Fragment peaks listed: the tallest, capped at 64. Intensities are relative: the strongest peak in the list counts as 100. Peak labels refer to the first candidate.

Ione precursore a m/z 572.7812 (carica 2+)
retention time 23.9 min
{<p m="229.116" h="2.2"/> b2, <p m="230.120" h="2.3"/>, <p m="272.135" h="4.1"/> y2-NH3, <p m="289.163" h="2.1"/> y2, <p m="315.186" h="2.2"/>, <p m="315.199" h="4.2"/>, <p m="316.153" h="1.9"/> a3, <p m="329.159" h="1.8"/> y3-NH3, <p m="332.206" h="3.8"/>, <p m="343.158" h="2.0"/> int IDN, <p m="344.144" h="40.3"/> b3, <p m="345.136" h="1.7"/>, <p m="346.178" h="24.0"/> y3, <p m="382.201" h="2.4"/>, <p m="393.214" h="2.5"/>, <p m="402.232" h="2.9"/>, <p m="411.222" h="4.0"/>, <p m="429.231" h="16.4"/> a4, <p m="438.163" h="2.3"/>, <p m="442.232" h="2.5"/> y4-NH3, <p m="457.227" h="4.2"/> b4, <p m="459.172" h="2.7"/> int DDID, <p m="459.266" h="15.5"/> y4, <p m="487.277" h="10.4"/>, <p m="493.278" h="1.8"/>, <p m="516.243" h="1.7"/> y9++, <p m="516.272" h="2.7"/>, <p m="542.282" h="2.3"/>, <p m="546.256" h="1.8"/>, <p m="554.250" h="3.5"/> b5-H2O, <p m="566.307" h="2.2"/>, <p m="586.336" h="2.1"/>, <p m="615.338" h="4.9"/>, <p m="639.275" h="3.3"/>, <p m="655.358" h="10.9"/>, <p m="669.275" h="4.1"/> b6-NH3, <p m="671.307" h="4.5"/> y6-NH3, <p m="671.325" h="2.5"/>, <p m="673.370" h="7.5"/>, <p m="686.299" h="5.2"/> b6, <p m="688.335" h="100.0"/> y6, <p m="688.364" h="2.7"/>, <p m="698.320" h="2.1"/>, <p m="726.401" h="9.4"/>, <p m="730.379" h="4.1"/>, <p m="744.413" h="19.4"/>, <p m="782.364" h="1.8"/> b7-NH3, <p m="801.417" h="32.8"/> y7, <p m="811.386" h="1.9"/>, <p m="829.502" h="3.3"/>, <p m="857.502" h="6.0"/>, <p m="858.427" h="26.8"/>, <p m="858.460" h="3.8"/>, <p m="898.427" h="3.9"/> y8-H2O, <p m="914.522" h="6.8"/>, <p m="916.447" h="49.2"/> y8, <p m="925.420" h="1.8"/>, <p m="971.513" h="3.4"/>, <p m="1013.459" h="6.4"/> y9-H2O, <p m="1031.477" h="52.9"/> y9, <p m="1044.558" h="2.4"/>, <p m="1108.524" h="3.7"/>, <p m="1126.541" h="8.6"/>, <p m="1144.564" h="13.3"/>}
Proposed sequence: IDDIDNLGNR (99%)
Modifications: none | Error: -3.6 ppm | Matched intensity: 66% | Cleavages seen: 7 of 9 | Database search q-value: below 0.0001 | Protein match: DNA-directed RNA polymerase subunit beta (rpoB, B8GZW7) | Position in protein: 450-459 | Precursor neutral mass: 1143.548 Da

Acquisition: The sample material stems from Caulobacter vibrioides NA1000. Experimental condition: strain: NA1000; medium: PYE. Enzyme used for proteolysis: trypsin. Spectra from timsTOF Pro.